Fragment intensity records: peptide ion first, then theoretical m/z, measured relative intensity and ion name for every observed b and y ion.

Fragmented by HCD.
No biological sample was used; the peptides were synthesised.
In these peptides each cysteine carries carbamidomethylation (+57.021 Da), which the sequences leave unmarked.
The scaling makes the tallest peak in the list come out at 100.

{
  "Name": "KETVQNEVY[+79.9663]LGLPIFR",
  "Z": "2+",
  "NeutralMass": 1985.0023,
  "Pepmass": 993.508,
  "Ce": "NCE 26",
  "msms": [[175.119, 15, "y1"], [258.145, 7, "b2"], [322.187, 16, "y2"], [359.193, 6, "b3"], [458.261, 20, "b4"], [532.324, 100, "y4"], [586.320, 13, "b5"], [645.408, 7, "y5"], [700.362, 5, "b6"], [702.430, 35, "y6"], [815.514, 23, "y7"], [829.405, 12, "b7"], [928.473, 24, "b8"], [929.461, 14, "y15++"], [1058.543, 40, "y8"], [1157.612, 29, "y9"], [1171.503, 5, "b9"], [1284.587, 19, "b10"], [1286.654, 6, "y10"], [1341.609, 6, "b11"], [1400.697, 30, "y11"], [1454.693, 40, "b12"], [1528.756, 5, "y12"]]
}

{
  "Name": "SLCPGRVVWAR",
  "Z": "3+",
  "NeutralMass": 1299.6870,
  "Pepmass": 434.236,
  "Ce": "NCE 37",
  "msms": [[175.119, 39, "y1"], [201.123, 12, "b2"], [246.156, 6, "y2"], [266.156, 2, "y4++"], [361.154, 2, "b3"], [393.740, 2, "y6++"], [422.251, 10, "y7++"], [432.235, 15, "y3"], [470.777, 100, "y8++"], [531.304, 14, "y4"], [550.793, 65, "y9++"], [607.335, 3, "y10++"], [630.372, 16, "y5"]]
}

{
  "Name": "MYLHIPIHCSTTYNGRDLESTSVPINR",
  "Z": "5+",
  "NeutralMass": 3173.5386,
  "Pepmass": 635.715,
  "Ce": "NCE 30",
  "msms": [[175.119, 5, "y1"], [250.153, 37, "y4++"], [289.162, 5, "y2"], [295.111, 7, "b2"], [402.246, 10, "y3"], [408.195, 2, "b3"], [499.299, 100, "y4"], [503.271, 3, "b8++"], [545.254, 8, "b4"], [583.286, 3, "b9++"], [598.367, 3, "y5"], [626.802, 5, "b10++"], [658.338, 12, "b5"], [677.326, 2, "b11++"], [685.399, 4, "y6"], [687.321, 2, "b17+++"], [725.015, 2, "b18+++"], [727.850, 3, "b12++"], [768.030, 11, "b19+++"], [797.040, 6, "b20+++"], [809.381, 2, "b13++"], [866.403, 2, "b14++"], [868.475, 3, "b7"], [1005.534, 2, "b8"], [1151.541, 2, "b19++"]]
}